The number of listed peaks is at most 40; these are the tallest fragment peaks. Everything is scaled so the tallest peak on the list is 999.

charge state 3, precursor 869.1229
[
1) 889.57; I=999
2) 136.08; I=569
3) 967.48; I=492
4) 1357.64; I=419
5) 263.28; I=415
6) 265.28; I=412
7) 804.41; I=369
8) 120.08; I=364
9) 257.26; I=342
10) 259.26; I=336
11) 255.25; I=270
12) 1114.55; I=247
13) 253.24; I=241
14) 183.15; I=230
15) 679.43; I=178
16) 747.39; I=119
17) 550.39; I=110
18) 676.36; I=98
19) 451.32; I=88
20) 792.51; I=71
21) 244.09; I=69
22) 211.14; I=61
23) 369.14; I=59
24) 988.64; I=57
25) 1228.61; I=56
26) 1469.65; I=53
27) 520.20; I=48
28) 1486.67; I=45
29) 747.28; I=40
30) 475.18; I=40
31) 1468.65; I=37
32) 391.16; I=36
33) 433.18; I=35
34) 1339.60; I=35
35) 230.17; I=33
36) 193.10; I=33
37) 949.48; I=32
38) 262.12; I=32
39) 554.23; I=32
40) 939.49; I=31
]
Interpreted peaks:
y1 +K(tmtpro)	451.32
y2 +V	550.39
y3 +E	679.43
y4 +I	792.51
y5 +P	889.57
y6 +V	988.64
b4	676.36
b5 +A	747.39
b6 +G	804.41
b7 +Y	967.48
b8 +F	1114.55
b10 +NE	1357.64
b11 +E	1486.67
b11-NH3	1469.65
a7	939.49
int(PI-CO)	183.15
int(PI)	211.14
int(NE)	244.09
int(FN)	262.12
int(FNE)	391.16
int(FNEE)	520.20
int(YFNE)	554.23
immonium F	120.08
immonium Y	136.08
Interpretation: (tmtpro)-AANDAGYFNEEMVPIEVK(tmtpro) [99%]
Mods: a TMTpro tag on the N-terminus and a TMTpro tag on K18 | Mass error: +3.0 ppm | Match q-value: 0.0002 | Precursor neutral mass: 2604.347 Da

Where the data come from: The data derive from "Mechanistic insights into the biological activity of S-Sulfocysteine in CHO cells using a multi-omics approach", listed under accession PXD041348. The origin of the sample is Cricetulus griseus. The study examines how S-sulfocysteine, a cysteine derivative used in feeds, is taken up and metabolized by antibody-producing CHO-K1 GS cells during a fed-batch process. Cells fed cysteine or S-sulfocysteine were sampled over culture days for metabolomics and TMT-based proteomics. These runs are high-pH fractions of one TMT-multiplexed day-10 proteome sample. Experimental condition: run type: fraction series; strain: CHO-K1 GS; material: cells; extract: tryptic peptides, high pH reversed-phase fraction; fraction: fraction 2. The protease used was trypsin. The data come from timsTOF Pro.